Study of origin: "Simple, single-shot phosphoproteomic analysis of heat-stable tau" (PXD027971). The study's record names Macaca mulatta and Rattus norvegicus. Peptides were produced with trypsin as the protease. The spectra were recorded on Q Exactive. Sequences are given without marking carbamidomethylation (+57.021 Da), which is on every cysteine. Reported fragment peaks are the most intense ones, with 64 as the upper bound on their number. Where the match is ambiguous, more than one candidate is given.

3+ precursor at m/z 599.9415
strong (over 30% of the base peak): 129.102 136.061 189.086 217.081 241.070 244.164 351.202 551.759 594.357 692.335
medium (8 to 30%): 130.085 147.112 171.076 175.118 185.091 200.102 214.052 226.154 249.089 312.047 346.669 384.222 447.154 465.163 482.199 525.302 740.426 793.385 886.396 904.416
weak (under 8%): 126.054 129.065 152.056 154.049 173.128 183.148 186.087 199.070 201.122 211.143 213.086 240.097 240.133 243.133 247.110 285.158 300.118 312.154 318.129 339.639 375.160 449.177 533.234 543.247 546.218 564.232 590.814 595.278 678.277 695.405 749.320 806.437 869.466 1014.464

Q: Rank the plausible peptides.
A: SETM[+15.9949]VNAQQTPLGT[+79.9663]PK (0.99)

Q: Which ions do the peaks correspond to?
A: y1-H2O+ at 129.102; y1-NH3+ at 130.085; y1+ at 147.112; int PL-CO at 183.148; int NA at 186.087; a2+ at 189.086; b2-H2O+ at 199.070; int AQ at 200.102; int PL at 211.143; b2+ at 217.081; y2-H2O+ at 226.154; y2+ at 244.164; int M[+15.9949]V at 247.110; int TM[+15.9949] at 249.089; b3-H2O+ at 300.118; b3+ at 318.129; y6++ at 346.669; y4-H3PO4+ at 384.222; b4-H2O+ at 447.154; int PLGT[+79.9663] at 449.177; b4+ at 465.163; y4+ at 482.199; b5-H2O+ at 546.218; y10-H2O++ at 551.759; b5+ at 564.232; y6-H3PO4+ at 594.357; y5+ at 595.278; b6+ at 678.277; y6+ at 692.335; y7-H3PO4+ at 695.405; b7+ at 749.320; y7+ at 793.385; y8-NH3+ at 904.416